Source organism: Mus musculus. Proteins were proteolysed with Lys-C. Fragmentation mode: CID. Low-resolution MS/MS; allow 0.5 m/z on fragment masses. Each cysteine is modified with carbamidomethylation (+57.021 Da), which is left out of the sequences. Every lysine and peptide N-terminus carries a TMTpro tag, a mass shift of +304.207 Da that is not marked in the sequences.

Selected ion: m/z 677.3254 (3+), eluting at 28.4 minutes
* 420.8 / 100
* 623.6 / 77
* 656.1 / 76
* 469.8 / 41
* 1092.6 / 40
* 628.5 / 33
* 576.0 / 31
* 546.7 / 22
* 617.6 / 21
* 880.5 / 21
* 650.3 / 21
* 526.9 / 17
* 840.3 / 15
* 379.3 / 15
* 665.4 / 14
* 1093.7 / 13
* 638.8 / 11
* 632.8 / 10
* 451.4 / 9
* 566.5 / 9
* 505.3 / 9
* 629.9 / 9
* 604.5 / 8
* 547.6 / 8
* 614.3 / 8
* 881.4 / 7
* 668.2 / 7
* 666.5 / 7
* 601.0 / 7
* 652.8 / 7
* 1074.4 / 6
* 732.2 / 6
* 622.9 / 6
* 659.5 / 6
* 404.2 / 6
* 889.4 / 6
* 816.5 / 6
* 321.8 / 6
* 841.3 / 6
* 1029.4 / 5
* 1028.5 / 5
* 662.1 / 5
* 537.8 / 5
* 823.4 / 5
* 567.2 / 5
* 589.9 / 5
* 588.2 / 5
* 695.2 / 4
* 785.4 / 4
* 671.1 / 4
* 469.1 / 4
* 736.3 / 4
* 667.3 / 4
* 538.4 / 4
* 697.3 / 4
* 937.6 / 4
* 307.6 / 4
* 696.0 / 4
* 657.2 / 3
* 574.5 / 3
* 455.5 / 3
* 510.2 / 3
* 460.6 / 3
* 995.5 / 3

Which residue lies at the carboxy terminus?
The residue is arginine (R).

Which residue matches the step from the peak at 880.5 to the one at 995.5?
gap=115.0; residue=aspartate (D); residue mass=115.0

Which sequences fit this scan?
VTHDT[+79.9663]PDGSILM[+15.9949]STR (99%)

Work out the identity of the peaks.
379.3,b4++
404.2,b1
420.8,b5-H3PO4++
505.3,b2
510.2,y4
526.9,b7-H3PO4++
546.7,y10++
576.0,b7++
604.5,b8++
623.6,y5
628.5,y11-H2O++
638.8,b9-H2O++
785.4,b12-H3PO4++
823.4,y7
840.3,b5-H3PO4
841.3,b5-H3PO4 iso1
880.5,y8
881.4,y8 iso1
937.6,b6-H3PO4
995.5,y9
1092.6,y10
1093.7,y10 iso1

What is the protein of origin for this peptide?
Solute carrier family 22 member 12 (Slc22a12, Q8CFZ5), residues 538 to 552.